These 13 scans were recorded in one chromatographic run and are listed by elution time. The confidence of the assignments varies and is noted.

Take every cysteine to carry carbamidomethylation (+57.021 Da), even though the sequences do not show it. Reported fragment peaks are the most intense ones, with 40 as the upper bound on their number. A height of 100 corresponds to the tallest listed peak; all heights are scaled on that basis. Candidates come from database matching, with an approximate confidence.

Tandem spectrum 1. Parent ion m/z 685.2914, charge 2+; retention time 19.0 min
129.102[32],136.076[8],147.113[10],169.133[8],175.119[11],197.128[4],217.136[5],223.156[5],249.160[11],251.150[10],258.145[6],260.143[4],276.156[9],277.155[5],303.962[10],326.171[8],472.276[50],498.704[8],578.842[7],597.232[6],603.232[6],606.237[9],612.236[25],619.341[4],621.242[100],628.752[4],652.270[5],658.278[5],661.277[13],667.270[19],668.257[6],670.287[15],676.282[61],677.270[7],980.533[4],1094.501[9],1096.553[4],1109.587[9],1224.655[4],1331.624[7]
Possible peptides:
1. LMELHGEGSSSGK, carrying a calcium ion in place of two protons (+37.947 Da) at an undetermined site (25%)
Labelled peaks:
y1	147.113
y10 2+	498.704
y12 2+	628.752
b12 2+	612.236
y1-H2O	129.102
b12-H2O 2+	603.232
a2	217.136
p-H2O 2+	676.282

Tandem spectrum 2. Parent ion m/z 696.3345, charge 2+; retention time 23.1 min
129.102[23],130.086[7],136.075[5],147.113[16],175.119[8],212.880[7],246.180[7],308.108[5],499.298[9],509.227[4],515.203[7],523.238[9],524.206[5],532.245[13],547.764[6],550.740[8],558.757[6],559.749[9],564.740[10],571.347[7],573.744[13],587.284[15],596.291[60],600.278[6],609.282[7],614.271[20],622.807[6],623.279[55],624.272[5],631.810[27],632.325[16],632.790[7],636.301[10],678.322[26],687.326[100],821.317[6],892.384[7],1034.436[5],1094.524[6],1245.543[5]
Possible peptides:
1. EAPPMEKPEVVK + a calcium ion in place of two protons (+37.947 Da) (site open) (90%)
Labelled peaks:
y1	147.113
y2	246.180
y5	571.347
y9	1094.524
y9 2+	547.764
y10 2+	596.291
y11 2+	631.810
b7	821.317
b9 2+	524.206
b10 2+	573.744
b11	1245.543
b11 2+	623.279
y1-H2O	129.102
y1-NH3	130.086
y10-H2O 2+	587.284
y11-H2O 2+	622.807
b9-H2O 2+	515.203
b10-H2O 2+	564.740
b11-H2O 2+	614.271
p-H2O 2+	687.326

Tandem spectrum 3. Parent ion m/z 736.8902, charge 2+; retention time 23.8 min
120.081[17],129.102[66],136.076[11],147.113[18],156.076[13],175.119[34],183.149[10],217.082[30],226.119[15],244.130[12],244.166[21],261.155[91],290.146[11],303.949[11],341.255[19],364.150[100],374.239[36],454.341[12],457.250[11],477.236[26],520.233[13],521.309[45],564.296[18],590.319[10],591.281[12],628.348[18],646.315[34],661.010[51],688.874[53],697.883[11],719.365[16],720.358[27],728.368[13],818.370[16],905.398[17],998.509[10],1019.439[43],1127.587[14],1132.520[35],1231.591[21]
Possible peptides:
1. KLVINSGN[+0.9840]GAVEDR (95%)
Labelled peaks:
y1	175.119
y2	290.146
y6	646.315
y8	818.370
y9	905.398
y10	1019.439
y11	1132.520
y12	1231.591
b3	341.255
b4	454.341

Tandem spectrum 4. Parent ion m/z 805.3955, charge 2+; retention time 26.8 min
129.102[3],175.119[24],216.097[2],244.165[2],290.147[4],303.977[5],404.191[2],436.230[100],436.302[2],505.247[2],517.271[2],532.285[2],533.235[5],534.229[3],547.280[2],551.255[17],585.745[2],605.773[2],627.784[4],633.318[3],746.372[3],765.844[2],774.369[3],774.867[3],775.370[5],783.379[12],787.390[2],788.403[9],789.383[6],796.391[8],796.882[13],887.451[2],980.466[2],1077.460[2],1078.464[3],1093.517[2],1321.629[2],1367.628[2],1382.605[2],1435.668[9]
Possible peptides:
1. TNEKVELQELNDR, carrying a sodium ion in place of a proton (+21.982 Da) at an undetermined site (90%)
Labelled peaks:
y1	175.119
y2	290.147
y3	404.191
y4	517.271
y6	774.369
y7	887.451
b2	216.097
b9	1093.517
b12	1435.668
p-H2O 2+	796.391
p-NH3 2+	796.882

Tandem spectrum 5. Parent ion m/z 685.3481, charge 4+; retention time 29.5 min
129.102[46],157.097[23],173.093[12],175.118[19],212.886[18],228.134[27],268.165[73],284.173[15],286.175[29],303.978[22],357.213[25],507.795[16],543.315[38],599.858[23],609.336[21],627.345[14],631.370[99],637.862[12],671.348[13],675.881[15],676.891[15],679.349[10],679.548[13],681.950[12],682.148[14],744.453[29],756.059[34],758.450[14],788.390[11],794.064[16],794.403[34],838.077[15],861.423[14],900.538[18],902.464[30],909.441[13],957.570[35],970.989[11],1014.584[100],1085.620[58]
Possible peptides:
1. GVAMNPVEHPFGGGN[+0.9840]HQHIGKPSTIR (75%)
2. GVAMNPVEHPFGGGNHQ[+0.9840]HIGKPSTIR (15%)
Positional isomers that this scan does not fully resolve.
Labelled peaks (top candidate):
y1	175.118
y7	758.450
y17 2+	902.464
y18 2+	970.989
y21 3+	756.059
y22 3+	794.064
y24 3+	861.423
b2	157.097
b3	228.134
a2	129.102
y22 3+ isotope	794.403

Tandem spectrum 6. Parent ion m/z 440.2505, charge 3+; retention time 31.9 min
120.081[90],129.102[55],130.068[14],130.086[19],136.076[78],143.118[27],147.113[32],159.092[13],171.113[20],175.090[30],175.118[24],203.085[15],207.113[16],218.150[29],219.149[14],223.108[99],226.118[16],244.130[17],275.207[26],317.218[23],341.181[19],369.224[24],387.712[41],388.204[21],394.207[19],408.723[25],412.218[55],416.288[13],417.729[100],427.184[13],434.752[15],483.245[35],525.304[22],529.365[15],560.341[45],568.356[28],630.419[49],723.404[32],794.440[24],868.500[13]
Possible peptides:
1. PTAAAIAYGLDKK (99%)
Labelled peaks:
y1	147.113
y2	275.207
y5	560.341
y6	723.404
y7	794.440
b4	341.181
b5	412.218
b6	525.304
y1-H2O	129.102
y1-NH3	130.086
b5-H2O	394.207
a2	171.113
TAA-H2O internal	226.118
TAA internal	244.130
Imm-Y	136.076

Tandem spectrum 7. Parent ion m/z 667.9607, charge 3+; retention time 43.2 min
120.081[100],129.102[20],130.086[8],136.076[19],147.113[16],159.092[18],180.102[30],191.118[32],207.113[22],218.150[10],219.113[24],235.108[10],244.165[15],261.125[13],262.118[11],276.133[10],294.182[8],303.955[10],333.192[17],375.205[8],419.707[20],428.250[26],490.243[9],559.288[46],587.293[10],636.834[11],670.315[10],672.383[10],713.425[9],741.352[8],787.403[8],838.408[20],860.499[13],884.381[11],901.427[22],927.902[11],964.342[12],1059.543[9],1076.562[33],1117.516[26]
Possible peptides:
1. FSGWYDADLSPAGHEEAK + a sodium ion in place of a proton (+21.982 Da) (site open) (40%)
Labelled peaks:
y1	147.113
y2	218.150
y6	670.315
y7	741.352
y8	838.408
y8 2+	419.707
y16 2+	884.381
y17 2+	927.902
b2	235.108
b8	964.342
y1-H2O	129.102
y1-NH3	130.086
a2	207.113
Imm-F	120.081
Imm-Y	136.076
Imm-W	159.092

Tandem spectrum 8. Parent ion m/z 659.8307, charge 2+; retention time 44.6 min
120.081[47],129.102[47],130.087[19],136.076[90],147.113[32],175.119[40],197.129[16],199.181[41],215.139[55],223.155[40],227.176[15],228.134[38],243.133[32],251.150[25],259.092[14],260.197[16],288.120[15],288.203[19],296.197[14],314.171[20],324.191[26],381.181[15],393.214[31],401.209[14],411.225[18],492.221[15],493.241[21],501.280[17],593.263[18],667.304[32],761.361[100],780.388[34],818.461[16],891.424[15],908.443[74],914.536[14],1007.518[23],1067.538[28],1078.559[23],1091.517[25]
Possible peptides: no reliable match

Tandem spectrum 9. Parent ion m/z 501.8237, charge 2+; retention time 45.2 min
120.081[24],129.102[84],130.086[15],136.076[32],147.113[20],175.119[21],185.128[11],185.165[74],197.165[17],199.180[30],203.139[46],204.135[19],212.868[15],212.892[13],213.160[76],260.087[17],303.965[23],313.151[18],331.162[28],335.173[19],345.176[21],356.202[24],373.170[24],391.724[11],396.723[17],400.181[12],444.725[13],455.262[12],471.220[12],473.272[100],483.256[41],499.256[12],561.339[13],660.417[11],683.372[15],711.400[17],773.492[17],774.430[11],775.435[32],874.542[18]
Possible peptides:
1. KTLVLLMGK (90%)
Labelled peaks:
y1	147.113
y2	204.135
y3	335.173
y5	561.339
y6	660.417
y7	773.492
y8	874.542
y1-H2O	129.102
y1-NH3	130.086

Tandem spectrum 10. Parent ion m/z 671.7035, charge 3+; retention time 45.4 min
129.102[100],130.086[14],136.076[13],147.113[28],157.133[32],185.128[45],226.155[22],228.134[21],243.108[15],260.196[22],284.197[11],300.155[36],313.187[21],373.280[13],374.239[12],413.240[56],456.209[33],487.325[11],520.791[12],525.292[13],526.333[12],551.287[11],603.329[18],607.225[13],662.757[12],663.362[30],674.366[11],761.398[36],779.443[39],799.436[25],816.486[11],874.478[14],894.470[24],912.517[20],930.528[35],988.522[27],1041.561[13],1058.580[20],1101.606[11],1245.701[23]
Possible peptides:
1. PKDDPSKPVHLTAFLGYK (90%)
Labelled peaks:
y1	147.113
y7	799.436
y8	912.517
y9 2+	525.292
y11	1245.701
y14 2+	779.443
y16 2+	894.470
b2	226.155
b4	456.209
b10 2+	551.287
y1-H2O	129.102
y1-NH3	130.086
a3	313.187
Imm-Y	136.076

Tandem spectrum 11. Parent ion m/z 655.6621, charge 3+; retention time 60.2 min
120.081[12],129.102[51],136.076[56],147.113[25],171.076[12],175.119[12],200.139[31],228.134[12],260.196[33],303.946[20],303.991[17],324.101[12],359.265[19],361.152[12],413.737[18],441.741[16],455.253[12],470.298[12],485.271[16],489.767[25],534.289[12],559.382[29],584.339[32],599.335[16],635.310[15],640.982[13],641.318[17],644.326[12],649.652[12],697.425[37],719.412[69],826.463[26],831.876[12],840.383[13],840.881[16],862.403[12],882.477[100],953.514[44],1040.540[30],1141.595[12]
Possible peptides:
1. KLFIGGLSFETTEESLR with a calcium ion in place of two protons (+37.947 Da) (unlocalised) (35%)
Labelled peaks:
y1	175.119
y15 2+	862.403
p-H2O 3+	649.652
Imm-F	120.081

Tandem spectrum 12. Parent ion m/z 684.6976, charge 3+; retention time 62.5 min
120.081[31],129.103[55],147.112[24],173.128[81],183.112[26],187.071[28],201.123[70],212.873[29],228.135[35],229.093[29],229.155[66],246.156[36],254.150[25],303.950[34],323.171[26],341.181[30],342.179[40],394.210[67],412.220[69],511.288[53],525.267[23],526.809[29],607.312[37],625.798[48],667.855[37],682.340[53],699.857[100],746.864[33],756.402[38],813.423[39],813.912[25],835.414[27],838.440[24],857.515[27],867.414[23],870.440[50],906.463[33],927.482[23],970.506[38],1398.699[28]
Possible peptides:
1. LSFVTPRHHRAAVCLCK (25%)
2. KPVTRAAN[+0.9840]ENEPEGKVPSK (5%)
Labelled peaks (top candidate):
y1	147.112
b2	201.123
y1-H2O	129.103
b2-H2O	183.112
a2	173.128
Imm-F	120.081

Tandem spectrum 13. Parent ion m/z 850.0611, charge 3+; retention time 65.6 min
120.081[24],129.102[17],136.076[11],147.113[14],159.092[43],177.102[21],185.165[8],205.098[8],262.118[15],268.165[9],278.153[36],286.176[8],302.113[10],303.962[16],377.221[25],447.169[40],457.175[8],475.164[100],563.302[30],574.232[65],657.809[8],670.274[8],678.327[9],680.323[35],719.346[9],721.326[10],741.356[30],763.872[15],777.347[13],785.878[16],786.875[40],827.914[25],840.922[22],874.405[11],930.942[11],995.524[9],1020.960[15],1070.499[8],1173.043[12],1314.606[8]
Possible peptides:
1. GFGFVTYATVEEVDAAMNARPHK + a potassium ion in place of a proton (+37.956 Da) (site open) (40%)
Labelled peaks:
y1	147.113
y9	995.524
y18 2+	1020.960
y19 2+	1070.499
b2	205.098
b3	262.118
y1-H2O	129.102
a2	177.102
Imm-F	120.081
Imm-Y	136.076

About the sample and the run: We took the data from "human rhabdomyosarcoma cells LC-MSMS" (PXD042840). Sampled organism(s): Homo sapiens. The study asks how the traditional medicine Pien Tze Huang (PZH) inhibits enterovirus A71 replication. Human rhabdomyosarcoma (RD) cells infected with EV-A71 were treated with PZH or PBS for 24 h, and whole-cell proteomes were compared by label-free quantitative proteomics. The sample: run type: blank. Proteolysis: trypsin. The spectra come from Q Exactive HF, and fragmentation was by HCD.